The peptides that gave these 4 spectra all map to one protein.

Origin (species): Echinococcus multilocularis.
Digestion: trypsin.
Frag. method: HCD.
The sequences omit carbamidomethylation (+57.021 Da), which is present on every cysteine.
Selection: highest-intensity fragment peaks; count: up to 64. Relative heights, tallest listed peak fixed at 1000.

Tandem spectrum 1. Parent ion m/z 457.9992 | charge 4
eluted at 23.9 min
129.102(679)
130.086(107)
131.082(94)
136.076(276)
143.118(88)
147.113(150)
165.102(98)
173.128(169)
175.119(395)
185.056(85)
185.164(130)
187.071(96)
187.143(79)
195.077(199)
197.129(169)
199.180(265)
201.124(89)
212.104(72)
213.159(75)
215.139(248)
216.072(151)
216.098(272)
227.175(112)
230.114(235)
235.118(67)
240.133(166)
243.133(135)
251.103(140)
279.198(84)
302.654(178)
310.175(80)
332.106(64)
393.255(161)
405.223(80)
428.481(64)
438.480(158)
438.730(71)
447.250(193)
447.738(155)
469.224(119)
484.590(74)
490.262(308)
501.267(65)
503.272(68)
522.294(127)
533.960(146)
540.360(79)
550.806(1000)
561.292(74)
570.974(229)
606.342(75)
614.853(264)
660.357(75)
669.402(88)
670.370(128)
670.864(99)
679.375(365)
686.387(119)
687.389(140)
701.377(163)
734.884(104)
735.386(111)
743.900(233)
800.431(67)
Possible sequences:
* TQLEEKGEEVELIRR	confident
Peaks accounted for: 175.119 y1+, 212.104 b2-H2O+, 230.114 b2+, 279.198 y4++, 393.255 y6++, 522.294 y8++, 533.960 y13+++, 540.360 y4-NH3+, 550.806 y9++, 606.342 y10-NH3++, 614.853 y10++, 669.402 y5-NH3+, 670.370 y11-H2O++, 670.864 y11-NH3++, 679.375 y11++, 734.884 y12-H2O++, 735.386 y12-NH3++, 743.900 y12++, 800.431 y13++

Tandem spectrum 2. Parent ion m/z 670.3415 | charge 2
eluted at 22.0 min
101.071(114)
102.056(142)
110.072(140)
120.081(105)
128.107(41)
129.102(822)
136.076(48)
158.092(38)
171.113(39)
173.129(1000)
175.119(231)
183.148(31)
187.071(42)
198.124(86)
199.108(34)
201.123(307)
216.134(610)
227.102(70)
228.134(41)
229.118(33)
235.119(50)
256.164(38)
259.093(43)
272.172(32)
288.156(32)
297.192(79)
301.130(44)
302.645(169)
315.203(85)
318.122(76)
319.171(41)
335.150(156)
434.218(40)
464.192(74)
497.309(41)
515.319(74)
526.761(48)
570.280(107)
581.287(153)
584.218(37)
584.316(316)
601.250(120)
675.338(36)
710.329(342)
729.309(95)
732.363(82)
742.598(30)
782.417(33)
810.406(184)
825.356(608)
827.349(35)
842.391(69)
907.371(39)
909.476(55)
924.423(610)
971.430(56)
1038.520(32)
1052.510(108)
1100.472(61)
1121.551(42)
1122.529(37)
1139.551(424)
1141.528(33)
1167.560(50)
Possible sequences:
* TVSKVDEFVCR	fairly confident
Peaks accounted for: 102.056 Imm-E, 120.081 Imm-F, 158.092 y1-NH3+, 173.129 a2+, 175.119 y1+, 198.124 internal SK-H2O, 201.123 b2+, 216.134 internal SK, 288.156 b3+, 297.192 internal VSK-H2O, 315.203 internal VSK, 318.122 y2-NH3+, 335.150 y2+, 434.218 y3+, 497.309 b5-H2O+, 515.319 b5+, 526.761 y8++, 570.280 y9++, 581.287 y4+, 710.329 y5+, 825.356 y6+, 924.423 y7+, 1121.551 y9-H2O+, 1122.529 y9-NH3+, 1139.551 y9+

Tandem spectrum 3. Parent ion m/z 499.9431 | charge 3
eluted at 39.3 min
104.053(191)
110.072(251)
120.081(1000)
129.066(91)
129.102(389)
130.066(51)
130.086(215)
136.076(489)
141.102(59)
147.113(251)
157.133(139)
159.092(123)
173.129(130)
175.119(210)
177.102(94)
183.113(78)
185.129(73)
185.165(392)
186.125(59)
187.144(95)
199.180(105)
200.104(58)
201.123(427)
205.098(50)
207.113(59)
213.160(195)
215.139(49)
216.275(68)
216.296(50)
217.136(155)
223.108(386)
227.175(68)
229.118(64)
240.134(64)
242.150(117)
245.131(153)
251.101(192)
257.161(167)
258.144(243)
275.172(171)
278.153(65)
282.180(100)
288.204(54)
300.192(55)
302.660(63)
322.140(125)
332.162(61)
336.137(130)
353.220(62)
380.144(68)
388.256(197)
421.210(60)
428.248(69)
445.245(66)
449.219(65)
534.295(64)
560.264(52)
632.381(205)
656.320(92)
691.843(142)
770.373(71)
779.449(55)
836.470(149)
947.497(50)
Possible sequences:
* IVSYAQGFMLLQK	confident
Peaks accounted for: 104.053 Imm-M, 120.081 Imm-F, 129.102 y1-H2O+, 130.086 y1-NH3+, 136.076 Imm-Y, 147.113 y1+, 177.102 internal GF-CO, 185.165 a2+, 199.180 internal LL-CO, 200.104 internal AQ, 205.098 internal GF, 213.160 b2+, 217.136 internal ML-CO, 223.108 internal SY-CO, 227.175 internal LL, 242.150 internal LQ, 245.131 internal ML, 251.101 internal SY, 257.161 y2-H2O+, 258.144 y2-NH3+, 275.172 y2+, 282.180 b3-H2O+, 300.192 b3+, 322.140 internal SYA, 336.137 internal GFM, 388.256 y3+, 421.210 internal VSYA, 445.245 b4-H2O+, 449.219 internal GFML, 534.295 b5+, 632.381 y5+, 779.449 y6+, 836.470 y7+, 947.497 y8-NH3+

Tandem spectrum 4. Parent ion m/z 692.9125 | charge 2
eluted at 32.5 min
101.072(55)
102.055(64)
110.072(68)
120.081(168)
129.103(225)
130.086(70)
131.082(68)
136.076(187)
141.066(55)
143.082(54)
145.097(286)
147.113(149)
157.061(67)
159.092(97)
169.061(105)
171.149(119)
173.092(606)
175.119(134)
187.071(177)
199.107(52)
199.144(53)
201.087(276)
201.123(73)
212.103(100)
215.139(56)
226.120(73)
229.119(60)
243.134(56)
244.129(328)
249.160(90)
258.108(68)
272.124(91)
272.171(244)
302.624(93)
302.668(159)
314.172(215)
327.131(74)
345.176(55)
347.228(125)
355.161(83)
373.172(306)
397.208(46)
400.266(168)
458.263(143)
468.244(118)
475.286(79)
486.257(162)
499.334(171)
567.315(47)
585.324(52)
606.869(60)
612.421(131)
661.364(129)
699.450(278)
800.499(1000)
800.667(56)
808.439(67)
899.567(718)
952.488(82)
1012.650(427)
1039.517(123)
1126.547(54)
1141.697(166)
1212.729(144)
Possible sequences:
* TAAELVTSLVKPR	confident
Peaks accounted for: 102.055 Imm-E, 143.082 internal AA, 145.097 a2+, 173.092 b2+, 175.119 y1+, 201.087 internal AE, 201.123 internal VT, 215.139 internal EL-CO, 226.120 b3-H2O+, 243.134 internal EL, 244.129 b3+, 272.124 internal AAE, 272.171 y2+, 314.172 internal AEL, 345.176 a4+, 355.161 b4-H2O+, 373.172 b4+, 400.266 y3+, 458.263 a5+, 468.244 b5-H2O+, 486.257 b5+, 499.334 y4+, 567.315 b6-H2O+, 585.324 b6+, 606.869 y11++, 612.421 y5+, 699.450 y6+, 800.499 y7+, 899.567 y8+, 1012.650 y9+, 1141.697 y10+, 1212.729 y11+

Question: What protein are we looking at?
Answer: 6-phosphogluconate dehydrogenase, decarboxylating (EmuJ_000846400, A0A068Y8L0).

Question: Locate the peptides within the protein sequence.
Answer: TVSKVDEFVCR (37-47), TAAELVTSLVKPR (59-71), TQLEEKGEEVELIRR (321-335), IVSYAQGFMLLQK (342-354).

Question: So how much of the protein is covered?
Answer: covered=52; length=493 residues; coverage=11%